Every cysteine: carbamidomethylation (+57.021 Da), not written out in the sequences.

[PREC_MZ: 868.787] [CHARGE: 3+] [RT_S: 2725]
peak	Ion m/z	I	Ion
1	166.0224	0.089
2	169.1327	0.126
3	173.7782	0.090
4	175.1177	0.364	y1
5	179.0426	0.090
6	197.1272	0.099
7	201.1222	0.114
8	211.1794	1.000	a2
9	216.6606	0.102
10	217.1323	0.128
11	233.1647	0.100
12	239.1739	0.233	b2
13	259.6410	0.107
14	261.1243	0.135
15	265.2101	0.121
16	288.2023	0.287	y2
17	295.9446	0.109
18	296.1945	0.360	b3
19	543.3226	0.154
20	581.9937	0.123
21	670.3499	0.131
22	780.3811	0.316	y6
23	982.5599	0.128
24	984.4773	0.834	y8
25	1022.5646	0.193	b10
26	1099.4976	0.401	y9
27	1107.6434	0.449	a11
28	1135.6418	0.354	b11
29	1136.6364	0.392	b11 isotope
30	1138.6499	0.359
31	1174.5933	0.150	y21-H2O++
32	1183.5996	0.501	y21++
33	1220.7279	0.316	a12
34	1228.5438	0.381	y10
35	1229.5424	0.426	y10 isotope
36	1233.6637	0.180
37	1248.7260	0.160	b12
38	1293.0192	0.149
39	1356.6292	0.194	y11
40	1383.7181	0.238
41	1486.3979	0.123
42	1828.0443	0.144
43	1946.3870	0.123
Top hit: (+26)-VIGIIDRDGGLIKEDGFSFEEIR
Reliability: moderate
Precursor neutral mass: 2603.339 Da

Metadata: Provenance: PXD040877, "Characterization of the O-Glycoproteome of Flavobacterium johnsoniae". Species sampled: Flavobacterium johnsoniae UW101. Digestion protease: trypsin. These spectra were measured on Orbitrap Fusion Lumos.